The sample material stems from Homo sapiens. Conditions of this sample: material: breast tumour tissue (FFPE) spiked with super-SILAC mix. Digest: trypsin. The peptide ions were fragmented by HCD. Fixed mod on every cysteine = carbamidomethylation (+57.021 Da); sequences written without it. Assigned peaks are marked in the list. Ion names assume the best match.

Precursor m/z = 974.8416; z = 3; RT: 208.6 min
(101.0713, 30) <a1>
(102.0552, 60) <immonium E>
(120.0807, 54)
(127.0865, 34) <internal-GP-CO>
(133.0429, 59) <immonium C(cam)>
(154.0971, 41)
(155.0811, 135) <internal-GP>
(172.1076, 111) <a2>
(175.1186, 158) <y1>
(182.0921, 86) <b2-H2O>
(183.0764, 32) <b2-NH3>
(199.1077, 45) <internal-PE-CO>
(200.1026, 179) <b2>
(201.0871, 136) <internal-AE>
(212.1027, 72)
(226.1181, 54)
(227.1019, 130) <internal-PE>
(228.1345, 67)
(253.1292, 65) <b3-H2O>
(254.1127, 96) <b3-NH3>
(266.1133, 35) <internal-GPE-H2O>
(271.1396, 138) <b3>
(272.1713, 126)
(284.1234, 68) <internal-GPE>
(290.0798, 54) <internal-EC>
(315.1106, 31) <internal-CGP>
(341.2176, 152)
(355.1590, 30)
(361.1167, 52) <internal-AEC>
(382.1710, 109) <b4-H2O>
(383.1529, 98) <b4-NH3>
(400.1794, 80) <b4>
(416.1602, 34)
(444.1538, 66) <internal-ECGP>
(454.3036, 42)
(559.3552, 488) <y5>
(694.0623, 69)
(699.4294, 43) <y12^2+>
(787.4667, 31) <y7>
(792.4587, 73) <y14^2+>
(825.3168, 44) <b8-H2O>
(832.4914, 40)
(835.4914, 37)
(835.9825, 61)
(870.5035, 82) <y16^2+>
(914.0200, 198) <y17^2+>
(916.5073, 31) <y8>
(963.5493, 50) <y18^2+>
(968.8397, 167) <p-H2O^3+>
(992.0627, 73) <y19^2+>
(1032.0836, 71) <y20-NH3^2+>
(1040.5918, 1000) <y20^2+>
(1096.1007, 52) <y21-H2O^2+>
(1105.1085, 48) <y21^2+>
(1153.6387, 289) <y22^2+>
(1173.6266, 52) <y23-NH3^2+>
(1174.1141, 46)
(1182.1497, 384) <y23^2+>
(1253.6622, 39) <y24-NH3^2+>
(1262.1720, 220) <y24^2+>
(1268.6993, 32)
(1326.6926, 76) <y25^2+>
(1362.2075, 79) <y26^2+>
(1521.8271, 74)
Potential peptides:
- QAAECGPEPGVSGVGELIVRELDLASLR	very strong, 99%
Modifications: only the fixed ones | Chemical formula: C124H208N36O43S | Theoretical neutral mass: 2921.4917 Da | Explained intensity: 85% | Bonds covered: 17 of 27 | Protein match: Retinol dehydrogenase 14 (RDH14, Q9HBH5) | Protein positions: 93-120 | Species: Homo sapiens | Residues whose order the peaks leave open: Q1-A2, G13-V14, G15-E16, L17-R20, L22-D23, L24-L27